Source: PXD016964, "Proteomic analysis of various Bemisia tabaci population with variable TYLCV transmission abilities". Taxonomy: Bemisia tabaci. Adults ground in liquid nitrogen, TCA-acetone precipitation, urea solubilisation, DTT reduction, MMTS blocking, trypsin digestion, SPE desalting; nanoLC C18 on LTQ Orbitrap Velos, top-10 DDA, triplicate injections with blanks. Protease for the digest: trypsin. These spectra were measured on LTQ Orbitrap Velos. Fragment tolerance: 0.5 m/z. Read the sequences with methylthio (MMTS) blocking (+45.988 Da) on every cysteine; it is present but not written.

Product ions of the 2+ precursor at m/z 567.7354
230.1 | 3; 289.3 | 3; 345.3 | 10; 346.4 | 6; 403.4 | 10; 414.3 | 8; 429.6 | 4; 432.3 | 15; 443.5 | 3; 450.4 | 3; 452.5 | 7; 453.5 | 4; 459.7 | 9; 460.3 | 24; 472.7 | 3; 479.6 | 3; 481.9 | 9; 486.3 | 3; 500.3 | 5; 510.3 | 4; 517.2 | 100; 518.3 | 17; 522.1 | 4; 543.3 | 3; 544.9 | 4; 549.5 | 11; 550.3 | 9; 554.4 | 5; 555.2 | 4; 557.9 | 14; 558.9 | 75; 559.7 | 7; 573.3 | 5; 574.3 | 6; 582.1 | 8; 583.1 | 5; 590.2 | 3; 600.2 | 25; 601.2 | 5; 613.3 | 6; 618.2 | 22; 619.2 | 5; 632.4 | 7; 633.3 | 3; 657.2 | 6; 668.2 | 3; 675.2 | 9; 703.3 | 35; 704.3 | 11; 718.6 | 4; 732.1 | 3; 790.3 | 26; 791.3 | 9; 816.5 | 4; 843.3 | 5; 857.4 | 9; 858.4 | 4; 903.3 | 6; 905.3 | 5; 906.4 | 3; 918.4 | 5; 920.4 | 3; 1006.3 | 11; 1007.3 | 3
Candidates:
* DGGDSWGGGGGGR - 90%
Modified residues: none
Formula: C44H63N17O19
Matched intensity: 67%
From protein: RRM domain-containing protein (BEMITA_LOCUS13720, A0A9P0CE78)
Location: 199-211
Species: Bemisia tabaci
Observed mass: 1133.456 Da
Fragment matches: b3+ = 230.1, y3+ = 289.3, b4+ = 345.3, y5+ = 403.4, b5+ = 432.3, y6+ = 460.3, y11++ = 481.9, y7-NH3+ = 500.3, y7+ = 517.2, y7+ isotope = 518.3, p-H2O++ = 558.9, b6-H2O+ = 600.2, b6-H2O+ isotope = 601.2, b6+ = 618.2, b6+ isotope = 619.2, b7-H2O+ = 657.2, b7+ = 675.2, y8+ = 703.3, y8+ isotope = 704.3, b8+ = 732.1, y9+ = 790.3, y9+ isotope = 791.3, b11+ = 903.3, y10+ = 905.3, y10+ isotope = 906.4